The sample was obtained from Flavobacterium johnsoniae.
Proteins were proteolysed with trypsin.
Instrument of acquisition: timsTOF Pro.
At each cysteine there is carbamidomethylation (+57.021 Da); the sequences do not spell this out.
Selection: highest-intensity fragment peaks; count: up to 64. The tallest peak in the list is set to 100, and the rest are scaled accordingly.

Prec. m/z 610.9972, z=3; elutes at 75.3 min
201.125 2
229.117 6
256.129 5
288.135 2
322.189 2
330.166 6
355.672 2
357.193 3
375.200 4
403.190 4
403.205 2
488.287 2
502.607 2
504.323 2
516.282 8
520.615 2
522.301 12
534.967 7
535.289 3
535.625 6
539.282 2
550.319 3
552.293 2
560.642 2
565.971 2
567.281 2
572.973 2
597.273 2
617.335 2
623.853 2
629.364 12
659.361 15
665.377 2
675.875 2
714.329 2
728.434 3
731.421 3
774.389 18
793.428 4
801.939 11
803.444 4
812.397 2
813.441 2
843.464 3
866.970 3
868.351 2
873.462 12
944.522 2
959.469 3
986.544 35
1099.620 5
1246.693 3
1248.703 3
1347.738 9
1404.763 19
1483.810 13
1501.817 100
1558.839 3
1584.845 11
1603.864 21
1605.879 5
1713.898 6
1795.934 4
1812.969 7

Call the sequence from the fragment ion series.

Precursor at m/z 610.9972 and 3+, hence neutral mass 1829.970 Da.

The y-ion series, read from the C-terminus, with a start of 19.018 (water plus a proton):
y2 322.189: +303.171 = perhaps F + R (order unknown)
y4 522.301: +200.112 = perhaps L/I + S, or T + V (order unknown)
y5 659.361: +137.060 = H
y6 774.389: +115.028 = D
y7 873.462: +99.073 = V
y8 986.544: +113.082 = L/I
y9 1099.620: +113.076 = L/I
y10 1246.693: +147.073 = F
y11 1347.738: +101.045 = T
y12 1404.763: +57.025 = G
y13 1501.817: +97.054 = P
Going from the last y ion to the whole peptide (MH+): 329.16 = a gap, not read here

Start at 1.007 (a proton) and follow the b series from the N-terminus:
b2 229.117: +228.110 = perhaps D + L/I, or E + V, or M + P (order unknown)
b3 330.166: +101.049 = T

Sequence with mass gaps: {228.110}TPGTFLLVDH{200.112}{303.171}. Mass does not tell L from I, so L stands for either.

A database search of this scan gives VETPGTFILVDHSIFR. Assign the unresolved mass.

228.110: VE, 228.111 by calculation
200.112: SI, 200.116 by calculation
303.171: FR, 303.170 by calculation
Peptide mass: 1829.968 Da (calculated).

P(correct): 0.99
Matched peaks: 201.13 [a2], 229.12 [b2], 256.13 [internal TPG], 322.19 [y2], 330.17 [b3], 516.28 [internal PGTFI], 522.30 [y4], 550.32 [y9(2+)], 567.28 [b6-H2O], 623.85 [y10(2+)], 629.36 [internal PGTFIL], 659.36 [y5], 665.38 [y11-H2O(2+)], 774.39 [y6], 793.43 [y14-NH3(2+)], 801.94 [y14(2+)], 873.46 [y7], 986.54 [y8], 1099.62 [y9], 1246.69 [y10], 1347.74 [y11], 1404.76 [y12], 1483.81 [y13-H2O], 1501.82 [y13], 1584.85 [y14-H2O], 1713.90 [y15-H2O]